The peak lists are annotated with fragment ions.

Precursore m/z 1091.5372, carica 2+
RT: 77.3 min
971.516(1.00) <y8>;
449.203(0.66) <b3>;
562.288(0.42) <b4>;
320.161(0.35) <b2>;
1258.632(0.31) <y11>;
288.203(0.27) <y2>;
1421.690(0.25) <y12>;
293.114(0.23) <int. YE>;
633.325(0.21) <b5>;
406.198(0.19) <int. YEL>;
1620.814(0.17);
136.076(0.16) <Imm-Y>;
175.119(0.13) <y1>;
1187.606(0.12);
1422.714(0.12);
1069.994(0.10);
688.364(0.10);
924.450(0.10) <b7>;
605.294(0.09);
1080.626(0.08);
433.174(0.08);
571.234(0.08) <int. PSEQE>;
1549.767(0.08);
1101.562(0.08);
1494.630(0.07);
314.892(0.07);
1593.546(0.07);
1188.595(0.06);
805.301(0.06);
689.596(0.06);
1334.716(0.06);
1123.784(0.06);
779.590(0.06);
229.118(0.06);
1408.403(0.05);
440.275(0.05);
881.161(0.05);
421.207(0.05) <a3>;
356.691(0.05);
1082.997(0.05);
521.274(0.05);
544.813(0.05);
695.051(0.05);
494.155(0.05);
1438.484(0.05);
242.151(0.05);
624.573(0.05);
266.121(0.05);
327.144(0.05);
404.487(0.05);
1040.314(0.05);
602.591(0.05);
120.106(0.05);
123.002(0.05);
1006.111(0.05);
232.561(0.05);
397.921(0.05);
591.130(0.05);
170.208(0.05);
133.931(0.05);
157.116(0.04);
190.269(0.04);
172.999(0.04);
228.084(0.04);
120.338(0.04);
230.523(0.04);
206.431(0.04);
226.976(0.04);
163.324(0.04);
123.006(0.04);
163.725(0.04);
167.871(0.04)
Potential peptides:
* (carb)-LYELAQYASEPSEQELLR (99%)
Modified residues: carbamylation on the N-terminus
Precursor error: +0.4 ppm
Backbone bonds with an ion: 9 of 17
Stretches of unproven order: L1-Y2, A8-E10, P11-L16

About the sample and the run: The sample was prepared from Homo sapiens. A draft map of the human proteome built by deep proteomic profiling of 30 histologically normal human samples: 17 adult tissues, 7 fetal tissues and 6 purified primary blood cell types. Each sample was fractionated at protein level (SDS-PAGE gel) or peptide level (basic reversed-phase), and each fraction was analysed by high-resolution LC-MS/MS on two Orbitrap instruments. Experimental condition: clinical group: histologically normal; time: adult; material: monocytes; extract: basic reversed-phase peptide fractionation; method: basic reversed-phase fractionation, LTQ Orbitrap Elite; fraction: 12. Precursors were fragmented using HCD.